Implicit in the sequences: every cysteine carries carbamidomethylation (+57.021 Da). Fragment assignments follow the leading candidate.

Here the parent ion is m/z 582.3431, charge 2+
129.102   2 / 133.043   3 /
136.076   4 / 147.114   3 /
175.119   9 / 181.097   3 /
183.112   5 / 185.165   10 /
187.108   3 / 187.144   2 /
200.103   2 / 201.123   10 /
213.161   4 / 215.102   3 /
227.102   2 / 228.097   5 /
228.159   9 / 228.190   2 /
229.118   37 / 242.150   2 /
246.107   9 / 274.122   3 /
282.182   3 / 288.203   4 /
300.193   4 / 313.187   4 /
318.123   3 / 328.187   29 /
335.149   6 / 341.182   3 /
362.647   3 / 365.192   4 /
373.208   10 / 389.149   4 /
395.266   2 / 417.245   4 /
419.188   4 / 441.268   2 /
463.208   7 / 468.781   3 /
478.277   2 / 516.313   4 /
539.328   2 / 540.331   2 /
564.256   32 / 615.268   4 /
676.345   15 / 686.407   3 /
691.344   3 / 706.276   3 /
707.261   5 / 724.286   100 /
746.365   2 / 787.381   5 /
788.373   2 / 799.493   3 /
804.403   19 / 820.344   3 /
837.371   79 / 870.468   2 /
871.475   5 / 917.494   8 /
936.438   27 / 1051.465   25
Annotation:
- 147.11: y1
- 373.21: y3
- 686.41: y6
- 799.49: y7
- 468.78: y8++
- 365.19: b3
- 478.28: b4
- 129.10: y1-H2O
Possible identities: {"LNHLLSIPEK": "high, 90%"}
Modifications: none | Chemical formula: C53H90N14O15 | Intensity explained: 5% | Cleavages seen: 5 of 9 | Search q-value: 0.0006 | Precursor neutral mass: 1162.672 Da
Probable co-eluting peptide: LDVLCTQCR/2 at m/z 582.78, with y1 175.12, b2 229.12, b3 328.19, y2 335.15, b4 441.27, y3 463.21, y4 564.26, y5 724.29, y6 837.37, y7 936.44, y8 1051.47

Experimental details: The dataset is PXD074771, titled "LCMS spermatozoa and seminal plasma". Source species: Equus caballus. Experimental condition: material: seminal plasma. Digest: trypsin. Spectra were acquired by HCD fragmentation; the instrument was Q Exactive HF.